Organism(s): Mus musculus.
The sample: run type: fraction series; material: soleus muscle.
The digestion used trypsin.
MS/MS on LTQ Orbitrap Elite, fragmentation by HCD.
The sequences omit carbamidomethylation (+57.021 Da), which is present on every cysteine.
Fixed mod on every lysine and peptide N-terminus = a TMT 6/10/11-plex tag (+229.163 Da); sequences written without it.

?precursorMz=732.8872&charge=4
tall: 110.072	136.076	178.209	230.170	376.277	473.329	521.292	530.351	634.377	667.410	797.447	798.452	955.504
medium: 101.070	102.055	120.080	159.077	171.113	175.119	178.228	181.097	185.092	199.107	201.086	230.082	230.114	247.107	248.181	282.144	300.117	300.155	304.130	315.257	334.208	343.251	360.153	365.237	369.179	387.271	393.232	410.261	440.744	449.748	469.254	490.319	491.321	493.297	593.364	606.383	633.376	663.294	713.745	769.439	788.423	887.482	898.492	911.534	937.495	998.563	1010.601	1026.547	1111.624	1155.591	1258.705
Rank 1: YQLYTGAEPTTSEFTVLMHGPK (confidence 99%)
Modifications: only the fixed ones
Elemental formula: C128[13C]8H208N28[15N]2O39S
Calculated monoisotopic mass: 2927.5145 Da
Precursor error: +1.8 ppm
Bond coverage: 16 of 21
Protein match: Sarcalumenin (Srl, Q7TQ48)
Organism: Mus musculus
Observed mass: 2927.520 Da
Stretches of unproven order: P9-T10, T11-T15
Marked peaks: y1 376.28, y2 473.33, y3 530.35, y4 667.41, y4++ 334.21, y5 798.45, y6 911.53, y7 1010.60, y12++ 788.42, y14++ 887.48, b1 393.23, b2 521.29, b3 634.38, b4 797.45, b5 898.49, b6 955.50, b7 1026.55, b8 1155.59, b6-H2O 937.50, a1 365.24, a2 493.30, a3 606.38, TG internal 159.08, PT-CO internal 171.11, PT-H2O internal 181.10, PT internal 199.11, AE internal 201.09, TGA internal 230.11, PTT-H2O internal 282.14, PTT internal 300.16, PTTSEF internal 663.29, imm(Q) 101.07, imm(E) 102.06, imm(H) 110.07, imm(F) 120.08, imm(Y) 136.08, cleaved tag 230.17